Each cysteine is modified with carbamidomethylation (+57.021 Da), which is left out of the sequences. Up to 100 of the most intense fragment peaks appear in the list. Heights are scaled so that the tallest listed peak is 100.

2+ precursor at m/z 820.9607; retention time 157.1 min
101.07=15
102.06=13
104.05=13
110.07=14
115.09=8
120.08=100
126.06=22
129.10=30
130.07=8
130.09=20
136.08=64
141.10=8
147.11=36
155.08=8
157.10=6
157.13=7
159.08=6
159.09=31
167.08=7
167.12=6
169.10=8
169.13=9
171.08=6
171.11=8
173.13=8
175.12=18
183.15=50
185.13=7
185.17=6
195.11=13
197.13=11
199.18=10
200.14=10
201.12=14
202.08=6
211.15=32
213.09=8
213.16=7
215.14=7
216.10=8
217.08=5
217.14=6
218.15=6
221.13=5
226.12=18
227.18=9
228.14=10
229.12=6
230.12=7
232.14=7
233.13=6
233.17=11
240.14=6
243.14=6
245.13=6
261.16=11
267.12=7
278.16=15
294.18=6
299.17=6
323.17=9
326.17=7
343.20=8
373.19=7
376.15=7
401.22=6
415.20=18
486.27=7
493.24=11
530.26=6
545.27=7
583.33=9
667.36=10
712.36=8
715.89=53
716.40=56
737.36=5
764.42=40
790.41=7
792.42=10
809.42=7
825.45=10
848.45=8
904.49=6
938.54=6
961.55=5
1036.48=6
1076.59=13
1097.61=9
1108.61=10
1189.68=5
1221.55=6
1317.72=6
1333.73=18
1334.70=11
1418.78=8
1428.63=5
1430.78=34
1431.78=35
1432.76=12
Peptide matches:
1. IPPPQFIELLSQMK - 99%
PTMs: none; Formula: C77H125N17O20S; Calculated mass: 1639.9008 Da; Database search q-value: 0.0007; From protein: Cleavage polyadenylation factor subunit (CAALFM_CR08900CA, A0A1D8PTU2); Taxon: Candida albicans; Residues the ladder does not order: P4-Q5, E8-L10, S11-Q12
Annotation:
101.07,immonium Q
102.06,immonium E
104.05,immonium M
120.08,immonium F
129.10,y1-H2O
130.09,y1-NH3
147.11,y1
183.15,a2
211.15,b2
278.16,y2
323.17,internal PPQ
373.19,internal PQF
486.27,internal PQFI
493.24,y4
583.33,internal PPQFI
667.36,y11++
715.89,y12++
716.40,y12++ isotope
764.42,y13++
848.45,y7
904.49,b8-H2O
961.55,y8
1108.61,y9
1333.73,y11
1430.78,y12
1431.78,y12 isotope

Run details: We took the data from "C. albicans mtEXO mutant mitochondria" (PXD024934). The sample was prepared from Candida albicans. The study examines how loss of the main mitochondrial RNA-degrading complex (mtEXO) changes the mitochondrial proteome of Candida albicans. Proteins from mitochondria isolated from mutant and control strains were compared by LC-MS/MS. Recorded for this sample: material: isolated mitochondria; extract: FASP trypsin digest. Digestion of the proteins employed trypsin. The spectra come from LTQ Orbitrap Elite, and fragmentation was by HCD.